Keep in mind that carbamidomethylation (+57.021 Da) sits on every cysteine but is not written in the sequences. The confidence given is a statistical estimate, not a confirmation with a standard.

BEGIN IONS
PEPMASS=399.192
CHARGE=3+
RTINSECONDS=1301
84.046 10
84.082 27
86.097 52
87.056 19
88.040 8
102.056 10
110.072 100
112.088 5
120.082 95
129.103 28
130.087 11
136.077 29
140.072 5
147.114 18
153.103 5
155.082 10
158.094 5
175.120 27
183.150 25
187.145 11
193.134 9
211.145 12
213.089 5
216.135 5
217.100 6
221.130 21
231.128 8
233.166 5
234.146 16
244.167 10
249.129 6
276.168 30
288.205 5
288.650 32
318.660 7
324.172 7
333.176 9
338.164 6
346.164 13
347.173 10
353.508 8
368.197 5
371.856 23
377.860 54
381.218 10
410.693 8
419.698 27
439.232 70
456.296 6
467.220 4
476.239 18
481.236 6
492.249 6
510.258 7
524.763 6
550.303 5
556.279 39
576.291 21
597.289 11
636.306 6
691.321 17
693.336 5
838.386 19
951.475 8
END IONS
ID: M[Oxidation]PLFDHYTR 0.99
Mods: oxidation on M1
Formula: C54H78N14O15S
Intensity explained: 66%
Cleavages seen: 8 of 8
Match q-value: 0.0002
Precursor neutral mass: 1194.554 Da
Residues the ladder does not order: none
Fragment assignments: immonium L/I = 86.097, immonium D = 88.040, immonium H = 110.072, immonium R-NH3 = 112.088, immonium F = 120.082, immonium Y = 136.077, y1-NH3 = 158.094, y1 = 175.120, internal PL-CO = 183.150, internal PL = 211.145, a2 = 217.100, y2 = 276.168, y4 2+ = 288.650, y5 2+ = 346.164, precursor-CH4SO 3+ = 377.860, y6-H2O 2+ = 410.693, y6 2+ = 419.698, y3 = 439.232, y7 2+ = 476.239, y8 2+ = 524.763, b5-CH4SO = 556.279, y4 = 576.291, y5 = 691.321, b6-CH4SO = 693.336, y6 = 838.386, y7 = 951.475

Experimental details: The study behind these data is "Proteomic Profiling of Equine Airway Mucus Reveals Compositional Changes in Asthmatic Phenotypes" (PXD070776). organism=Equus caballus. Sample details: material: airway mucus from bronchoalveolar lavage fluid; extract: Alcian Blue precipitated mucus pellet, FASP tryptic digest. The protease here was trypsin. Recorded with HCD fragmentation (instrument: Q Exactive HF).